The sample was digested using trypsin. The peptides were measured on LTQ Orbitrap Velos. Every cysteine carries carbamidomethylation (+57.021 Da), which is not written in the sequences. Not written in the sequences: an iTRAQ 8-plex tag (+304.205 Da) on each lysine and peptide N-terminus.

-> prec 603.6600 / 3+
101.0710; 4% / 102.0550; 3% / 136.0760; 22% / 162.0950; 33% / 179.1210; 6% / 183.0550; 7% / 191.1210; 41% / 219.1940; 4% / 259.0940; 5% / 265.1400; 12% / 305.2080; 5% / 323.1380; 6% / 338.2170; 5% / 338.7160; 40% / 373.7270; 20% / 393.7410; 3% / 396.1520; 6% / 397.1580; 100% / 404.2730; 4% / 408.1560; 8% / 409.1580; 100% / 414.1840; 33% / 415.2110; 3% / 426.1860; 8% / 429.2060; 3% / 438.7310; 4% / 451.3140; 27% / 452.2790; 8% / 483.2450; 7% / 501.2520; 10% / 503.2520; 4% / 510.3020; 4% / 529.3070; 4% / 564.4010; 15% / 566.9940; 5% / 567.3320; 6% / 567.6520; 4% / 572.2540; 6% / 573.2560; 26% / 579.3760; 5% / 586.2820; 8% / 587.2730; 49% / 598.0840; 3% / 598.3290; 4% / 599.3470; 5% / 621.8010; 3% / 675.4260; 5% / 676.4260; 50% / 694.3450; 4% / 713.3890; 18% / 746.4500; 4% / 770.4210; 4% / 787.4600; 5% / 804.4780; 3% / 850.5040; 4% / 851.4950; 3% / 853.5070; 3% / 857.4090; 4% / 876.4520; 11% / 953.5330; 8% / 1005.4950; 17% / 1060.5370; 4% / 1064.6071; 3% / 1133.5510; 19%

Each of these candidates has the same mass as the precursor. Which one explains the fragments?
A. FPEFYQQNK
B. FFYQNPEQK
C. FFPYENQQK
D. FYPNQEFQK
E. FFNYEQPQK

(E)
Count the b and y ions that match: 2 for A, 4 for B, 4 for C, 3 for D and 11 for E.

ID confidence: very strong, 99%
Fragment matches: 451.31 = y1 | 579.38 = y2 | 676.43 = y3 | 338.72 = y3(2+) | 804.48 = y4 | 452.28 = b1 | 599.35 = b2 | 713.39 = b3 | 876.45 = b4 | 1005.50 = b5 | 1133.55 = b6 | 787.46 = y4-NH3 | 101.07 = Imm-Q | 102.06 = Imm-E | 136.08 = Imm-Y